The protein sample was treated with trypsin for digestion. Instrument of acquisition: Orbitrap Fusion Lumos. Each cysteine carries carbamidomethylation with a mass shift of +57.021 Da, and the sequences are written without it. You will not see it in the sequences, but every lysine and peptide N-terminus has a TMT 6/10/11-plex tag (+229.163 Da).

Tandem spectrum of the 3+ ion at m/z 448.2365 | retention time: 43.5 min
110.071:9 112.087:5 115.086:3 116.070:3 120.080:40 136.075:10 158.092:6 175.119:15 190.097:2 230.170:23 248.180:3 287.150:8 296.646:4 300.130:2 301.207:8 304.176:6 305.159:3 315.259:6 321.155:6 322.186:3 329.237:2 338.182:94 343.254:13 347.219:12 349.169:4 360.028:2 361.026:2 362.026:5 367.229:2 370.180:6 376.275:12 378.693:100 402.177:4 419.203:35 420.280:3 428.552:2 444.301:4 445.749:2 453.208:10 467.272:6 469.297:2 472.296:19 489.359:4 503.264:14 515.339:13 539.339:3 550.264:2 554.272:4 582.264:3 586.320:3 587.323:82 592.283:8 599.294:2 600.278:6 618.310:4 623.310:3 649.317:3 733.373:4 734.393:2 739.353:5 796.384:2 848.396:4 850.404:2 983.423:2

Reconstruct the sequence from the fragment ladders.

Given a precursor m/z of 448.2365 and a charge of 3+, the neutral mass equals 1341.688 Da.

We read the y series from the C-terminus, starting from water plus a proton (19.018):
y1 175.119: +156.101 = R
y2 338.182: +163.063 = Y
y3 453.208: +115.026 = D
Delta (MH+ - last y): 889.49 = residues not identified by this step

The b series goes from the N-terminus, and its starting value is a proton (1.007):
b1 343.254: +342.247 = L/I with the terminal +229.16
b2 472.296: +129.042 = E
b3 587.323: +115.027 = D
b4 734.393: +147.070 = F

Joining the ladders at b 734.393 and y 453.208: 156.10 = R

matched_peptide = LEDFRDYR; calculated_mass = 1341.688 Da. The steps do not tell L from I, so the letters chosen there are not shown by the ladders.

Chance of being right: 99%
Marked peaks:
mz,ion
112.087,imm R-17
120.080,imm F
136.075,imm Y
158.092,y1-17
175.119,y1
230.170,whole tag
296.646,y4-17^2+
304.176,int. FR
305.159,y4^2+
315.259,a1
321.155,y2-17
338.182,y2
343.254,b1
370.180,y5-17^2+
378.693,y5^2+
419.203,int. DFR
444.301,a2
445.749,b5^2+
453.208,y3
472.296,b2
503.264,b6^2+
582.264,int. FRDY
587.323,b3
592.283,y4-17
734.393,b4
739.353,y5-17
983.423,y7-17